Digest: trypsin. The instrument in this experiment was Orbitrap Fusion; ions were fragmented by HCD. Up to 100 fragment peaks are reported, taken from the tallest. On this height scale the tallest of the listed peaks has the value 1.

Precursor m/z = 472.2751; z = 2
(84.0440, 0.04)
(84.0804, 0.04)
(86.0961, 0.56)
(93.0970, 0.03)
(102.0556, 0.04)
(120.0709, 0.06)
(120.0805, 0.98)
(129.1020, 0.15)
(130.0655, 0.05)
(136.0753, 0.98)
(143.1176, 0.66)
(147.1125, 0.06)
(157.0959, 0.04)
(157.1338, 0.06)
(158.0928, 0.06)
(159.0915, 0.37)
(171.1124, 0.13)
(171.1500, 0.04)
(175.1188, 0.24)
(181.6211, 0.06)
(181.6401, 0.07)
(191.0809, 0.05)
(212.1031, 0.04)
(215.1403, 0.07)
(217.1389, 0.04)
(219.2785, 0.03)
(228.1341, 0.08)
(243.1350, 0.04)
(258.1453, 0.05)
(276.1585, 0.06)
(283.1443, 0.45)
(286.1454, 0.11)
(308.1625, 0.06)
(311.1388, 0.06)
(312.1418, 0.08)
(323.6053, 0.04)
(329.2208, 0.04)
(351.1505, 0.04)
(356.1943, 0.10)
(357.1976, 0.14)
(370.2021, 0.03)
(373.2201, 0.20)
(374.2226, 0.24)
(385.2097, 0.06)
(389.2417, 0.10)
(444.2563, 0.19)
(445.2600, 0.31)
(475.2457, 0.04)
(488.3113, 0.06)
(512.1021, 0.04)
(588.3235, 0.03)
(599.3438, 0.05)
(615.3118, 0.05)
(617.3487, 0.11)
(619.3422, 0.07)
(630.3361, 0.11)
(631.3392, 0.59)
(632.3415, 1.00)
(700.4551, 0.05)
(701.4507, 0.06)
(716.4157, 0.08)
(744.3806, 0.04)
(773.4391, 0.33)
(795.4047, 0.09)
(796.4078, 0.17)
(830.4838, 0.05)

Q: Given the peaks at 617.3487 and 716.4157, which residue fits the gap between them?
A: The gap is 99.0670, which matches valine (V), residue mass 99.0684.

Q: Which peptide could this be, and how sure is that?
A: {"GLGVEVLEK": 0.99}

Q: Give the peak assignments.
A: 147.1125: y1; 276.1585: y2; 389.2417: y3; 488.3113: y4; 617.3487: y5; 716.4157: y6; 773.4391: y7; 171.1124: b2; 228.1341: b3; 129.1020: y1-H2O; 258.1453: y2-H2O; 599.3438: y5-H2O; 143.1176: a2; 385.2097: int GVEV; 84.0440: E-H2O immonium; 84.0804: K-NH3 immonium; 86.0961: L/I immonium; 102.0556: E immonium

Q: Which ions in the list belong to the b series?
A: b2 and b3.

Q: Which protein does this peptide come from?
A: Sphingosine-1-phosphate lyase (DPL1, Q9C509), residues 110 to 118; number of other genes with the same peptide: 3.